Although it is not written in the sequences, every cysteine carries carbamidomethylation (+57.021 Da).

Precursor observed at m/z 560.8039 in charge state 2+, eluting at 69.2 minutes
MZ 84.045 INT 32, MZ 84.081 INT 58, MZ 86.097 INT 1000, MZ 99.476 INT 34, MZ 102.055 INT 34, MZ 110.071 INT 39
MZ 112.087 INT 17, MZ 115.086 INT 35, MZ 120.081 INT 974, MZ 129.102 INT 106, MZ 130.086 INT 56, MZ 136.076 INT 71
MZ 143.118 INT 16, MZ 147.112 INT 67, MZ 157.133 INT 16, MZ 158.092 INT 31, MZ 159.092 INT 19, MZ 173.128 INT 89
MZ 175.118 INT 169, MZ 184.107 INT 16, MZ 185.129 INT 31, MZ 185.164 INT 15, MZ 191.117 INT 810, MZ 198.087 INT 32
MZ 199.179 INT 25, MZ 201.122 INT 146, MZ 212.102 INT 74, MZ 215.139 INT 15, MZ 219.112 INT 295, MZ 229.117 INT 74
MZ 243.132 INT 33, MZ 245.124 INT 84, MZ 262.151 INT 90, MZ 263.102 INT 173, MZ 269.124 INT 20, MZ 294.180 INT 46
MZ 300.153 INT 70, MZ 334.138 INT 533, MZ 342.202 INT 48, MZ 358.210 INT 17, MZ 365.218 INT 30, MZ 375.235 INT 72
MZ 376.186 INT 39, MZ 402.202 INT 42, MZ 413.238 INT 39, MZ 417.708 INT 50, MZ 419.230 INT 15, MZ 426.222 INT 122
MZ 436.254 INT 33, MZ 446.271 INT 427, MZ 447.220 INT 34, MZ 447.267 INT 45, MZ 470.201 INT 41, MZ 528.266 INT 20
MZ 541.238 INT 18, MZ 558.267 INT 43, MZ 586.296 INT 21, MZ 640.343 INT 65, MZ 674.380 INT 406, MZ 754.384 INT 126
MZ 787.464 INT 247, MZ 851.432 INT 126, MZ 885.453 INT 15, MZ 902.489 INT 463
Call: AFDLLDAISR
Reliability: near certain
PTMs: none
Theoretical neutral mass: 1119.5924 Da
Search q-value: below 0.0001
Source protein: Uncharacterized protein (PHATRDRAFT_48245, B7G6H1)
Protein positions: 919-928
Species: Phaeodactylum tricornutum
Residues the ladder does not order: A1-F2, L5-D6
Explained peaks:
m/z 86.097: imm(L/I)
m/z 112.087: imm(R-NH3)
m/z 120.081: imm(F)
m/z 157.133: internal AI-CO
m/z 158.092: y1-NH3
m/z 173.128: internal IS-CO
m/z 175.118: y1
m/z 185.129: internal AI
m/z 191.117: a2
m/z 201.122: internal IS
m/z 219.112: b2
m/z 229.117: internal DL
m/z 245.124: y2-NH3
m/z 262.151: y2
m/z 263.102: internal FD
m/z 300.153: internal LDA
m/z 334.138: b3
m/z 342.202: internal DLL
m/z 358.210: y3-NH3
m/z 375.235: y3
m/z 376.186: internal FDL
m/z 413.238: internal LLDA
m/z 419.230: a4
m/z 446.271: y4
m/z 447.220: b4
m/z 674.380: y6
m/z 787.464: y7
m/z 902.489: y8

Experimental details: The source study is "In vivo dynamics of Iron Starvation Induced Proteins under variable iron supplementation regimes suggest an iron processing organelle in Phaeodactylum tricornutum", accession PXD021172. Sample from Phaeodactylum tricornutum. Sample details: material: cells. The protease used was trypsin. Source instrument: Q Exactive Plus.